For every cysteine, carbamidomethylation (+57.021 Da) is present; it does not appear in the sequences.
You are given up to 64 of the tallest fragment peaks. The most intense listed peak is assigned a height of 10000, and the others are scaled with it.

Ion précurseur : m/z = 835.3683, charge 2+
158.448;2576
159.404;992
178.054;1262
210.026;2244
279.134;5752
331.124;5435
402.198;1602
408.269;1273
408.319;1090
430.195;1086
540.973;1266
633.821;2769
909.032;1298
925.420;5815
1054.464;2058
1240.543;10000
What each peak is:
925.420	y8
1054.464	y9
1240.543	y10
331.124	b3
430.195	b4
402.198	a4
Assignment: DTNVWEGDYQMVGR
Posterior probability: 90%
Alternatives: nothing close
Modified residues: none
Calculated mass: 1668.7202 Da
Share of listed intensity explained: 56%
Bond coverage: 4 of 13
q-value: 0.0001
Protein match: LPS-assembly protein LptD (lptD, Q8XA13)
Location: 132-145
Organism: Escherichia coli
Precursor neutral mass: 1668.722 Da

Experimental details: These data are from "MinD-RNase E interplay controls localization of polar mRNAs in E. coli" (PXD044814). Sample organism: Escherichia coli. The study asks which proteins localize E. coli mRNAs to the cell poles. Polar transcripts tagged with MS2 binding sites, or an untagged binding-site control, were expressed in a minicell-producing strain. Proteins bound to MS2-GFP were pulled down from purified minicells with anti-GFP and identified by LC-MS/MS. Conditions of this sample: strain: chi1488 (minicell-producing); material: minicells (cell poles); extract: anti-GFP pull-down of MS2-GFP-bound RNA, on-bead tryptic digest. Protein cleavage by trypsin. Spectrometer: Q Exactive Plus. Note that fragments of known charge are reported as if singly charged.